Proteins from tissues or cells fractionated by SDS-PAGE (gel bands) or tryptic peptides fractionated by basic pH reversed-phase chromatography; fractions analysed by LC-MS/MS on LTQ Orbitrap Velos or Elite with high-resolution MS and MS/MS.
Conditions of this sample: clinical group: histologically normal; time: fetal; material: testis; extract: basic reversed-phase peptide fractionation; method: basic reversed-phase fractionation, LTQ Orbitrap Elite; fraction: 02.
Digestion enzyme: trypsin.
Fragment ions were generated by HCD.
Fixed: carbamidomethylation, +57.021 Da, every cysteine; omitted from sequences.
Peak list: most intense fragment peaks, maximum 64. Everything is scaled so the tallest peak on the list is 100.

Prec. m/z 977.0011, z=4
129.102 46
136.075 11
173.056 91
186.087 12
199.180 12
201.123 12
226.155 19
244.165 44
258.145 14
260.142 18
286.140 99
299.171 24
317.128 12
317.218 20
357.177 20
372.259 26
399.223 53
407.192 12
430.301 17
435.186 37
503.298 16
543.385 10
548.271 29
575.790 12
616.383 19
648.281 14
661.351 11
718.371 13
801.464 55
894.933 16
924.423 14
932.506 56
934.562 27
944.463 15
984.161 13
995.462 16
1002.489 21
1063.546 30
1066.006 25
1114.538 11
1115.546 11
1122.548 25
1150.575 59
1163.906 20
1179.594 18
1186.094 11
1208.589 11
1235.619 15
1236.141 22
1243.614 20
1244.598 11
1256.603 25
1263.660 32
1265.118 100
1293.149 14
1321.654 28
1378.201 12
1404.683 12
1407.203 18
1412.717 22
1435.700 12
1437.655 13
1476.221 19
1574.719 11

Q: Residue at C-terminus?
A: K (lysine).

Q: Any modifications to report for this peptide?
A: The answer is yes: carbamylation on the N-terminus.

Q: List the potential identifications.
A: (carb)-EIIQDVTLHDLDVANARPQGGQDILSMMGQLMKPK
Confidence: firm, 99%
Alternative assignments: n/a

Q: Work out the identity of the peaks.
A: y(2) (244.17); y(3) (372.26); y(4) (503.30); y(5) (616.38); y(7) (801.46); y(8) (932.51); y(9) (1063.55); y(10) (1150.58); y(10)++ (575.79); y(11) (1263.66); y(22)++ (1186.09); y(24)++ (1293.15); y(26)++ (1407.20); y(27)+++ (984.16); b(1) (173.06); b(2) (286.14); b(3) (399.22); b(12) (1435.70); b(23)++ (1265.12); b(24)++ (1321.65); b(25)++ (1378.20); y(1)-H2O (129.10); y(2)-H2O (226.16); b(23)-NH3++ (1256.60); b(26)-H2O++ (1412.72); a(2) (258.15); int(AN) (186.09); int(VT) (201.12); int(MK) (260.14); int(GQL) (299.17); int(MGQ) (317.13); int(IQD) (357.18)